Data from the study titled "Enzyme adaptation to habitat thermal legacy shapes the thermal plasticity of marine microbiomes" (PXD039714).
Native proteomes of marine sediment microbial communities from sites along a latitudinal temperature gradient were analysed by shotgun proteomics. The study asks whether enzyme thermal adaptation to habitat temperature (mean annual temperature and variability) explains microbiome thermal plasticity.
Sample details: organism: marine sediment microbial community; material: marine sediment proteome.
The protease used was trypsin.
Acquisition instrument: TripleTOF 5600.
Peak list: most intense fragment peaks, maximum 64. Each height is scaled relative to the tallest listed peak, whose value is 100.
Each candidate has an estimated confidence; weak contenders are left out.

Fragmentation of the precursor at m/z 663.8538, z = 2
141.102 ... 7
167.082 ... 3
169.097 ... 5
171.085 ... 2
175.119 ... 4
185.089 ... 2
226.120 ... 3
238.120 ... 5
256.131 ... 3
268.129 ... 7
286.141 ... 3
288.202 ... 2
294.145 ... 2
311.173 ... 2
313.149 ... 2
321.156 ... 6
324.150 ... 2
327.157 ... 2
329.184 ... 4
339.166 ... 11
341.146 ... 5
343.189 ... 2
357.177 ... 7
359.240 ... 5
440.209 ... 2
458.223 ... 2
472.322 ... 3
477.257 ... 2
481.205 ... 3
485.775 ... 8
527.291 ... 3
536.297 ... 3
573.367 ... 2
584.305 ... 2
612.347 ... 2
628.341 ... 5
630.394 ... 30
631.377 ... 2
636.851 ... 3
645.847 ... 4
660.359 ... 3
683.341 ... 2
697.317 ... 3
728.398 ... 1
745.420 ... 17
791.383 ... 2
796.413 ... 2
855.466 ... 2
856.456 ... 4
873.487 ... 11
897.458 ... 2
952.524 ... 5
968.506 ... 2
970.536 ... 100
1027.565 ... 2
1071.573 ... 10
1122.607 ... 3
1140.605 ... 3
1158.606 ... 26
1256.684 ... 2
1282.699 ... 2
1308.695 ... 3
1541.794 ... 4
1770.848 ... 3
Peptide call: APSTPQDGTLAIR, probable / APSTPQDGTIAIR, outside chance
Modified residues: none | Molecular formula: C56H95N17O20 | Monoisotopic mass: 1325.6939 Da | Mass error: -0.7 ppm | Backbone bonds with an ion: 12 of 12 | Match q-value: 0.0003 | Residues the ladder does not order: none
Ions assigned, taking the likeliest candidate: 970.536 y9, 630.394 y6, 1158.606 y11, 745.420 y7, 339.166 b4-H2O, 873.487 y8, 1071.573 y10, 485.775 y9 2+, 357.177 b4, 141.102 a2, 268.129 int PST-H2O, 169.097 b2, 341.146 int PQD, 952.524 y9-H2O, 238.120 b3-H2O, 628.341 y12 2+, 359.240 y3, 175.119 y1, 329.184 a4, 856.456 y8-NH3, 256.131 b3, 536.297 y10 2+, 1140.605 y11-H2O, 226.120 int PQ, 286.141 int PST, 527.291 y10-H2O 2+, 472.322 y4, 697.317 b7, 573.367 y5, 288.202 y2, 477.257 y9-NH3 2+, 855.466 y8-H2O, 728.398 y7-NH3